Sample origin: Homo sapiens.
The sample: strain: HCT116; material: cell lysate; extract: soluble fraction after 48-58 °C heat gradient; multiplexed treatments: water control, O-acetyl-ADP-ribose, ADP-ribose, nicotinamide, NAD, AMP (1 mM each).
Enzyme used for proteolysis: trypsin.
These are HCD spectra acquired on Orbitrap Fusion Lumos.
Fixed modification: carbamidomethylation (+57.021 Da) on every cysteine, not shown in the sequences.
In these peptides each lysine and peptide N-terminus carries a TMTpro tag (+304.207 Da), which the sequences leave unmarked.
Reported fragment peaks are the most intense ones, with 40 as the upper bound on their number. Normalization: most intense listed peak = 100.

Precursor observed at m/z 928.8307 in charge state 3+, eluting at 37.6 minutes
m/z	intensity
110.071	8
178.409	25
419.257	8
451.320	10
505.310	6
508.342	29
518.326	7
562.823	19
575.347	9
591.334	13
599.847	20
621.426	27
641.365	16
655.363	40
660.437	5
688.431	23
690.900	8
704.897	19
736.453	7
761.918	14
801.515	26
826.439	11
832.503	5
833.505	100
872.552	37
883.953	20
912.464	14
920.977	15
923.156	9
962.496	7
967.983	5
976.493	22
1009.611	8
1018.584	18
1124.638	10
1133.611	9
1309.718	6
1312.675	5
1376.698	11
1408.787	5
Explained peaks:
110.071  Imm-H
419.257  b1
451.320  y1
505.310  b7++
508.342  y2
518.326  b2
562.823  b8++
575.347  b3
591.334  b9++
621.426  y3
655.363  b10++
660.437  a4
688.431  b4
704.897  b11++
736.453  y4
761.918  b12++
801.515  b5
826.439  b13++
833.505  y5
872.552  b6
883.953  b14++
912.464  b15++
923.156  precursor-NH3+++
967.983  b16-NH3++
976.493  b16++
1009.611  b7
1018.584  y7
1124.638  b8
1133.611  y8
1309.718  b10
1376.698  y10
1408.787  b11
Leading candidate: NVGLLAHDGQVNEDGQPDLGK, probability 99%
Molecular formula: C107[13C]14H196N30[15N]4O40; Calculated monoisotopic mass: 2783.4699 Da; Error: +0.1 ppm; Share of listed intensity explained: 84%; Bonds covered: 20 of 20; Measured neutral mass: 2783.470 Da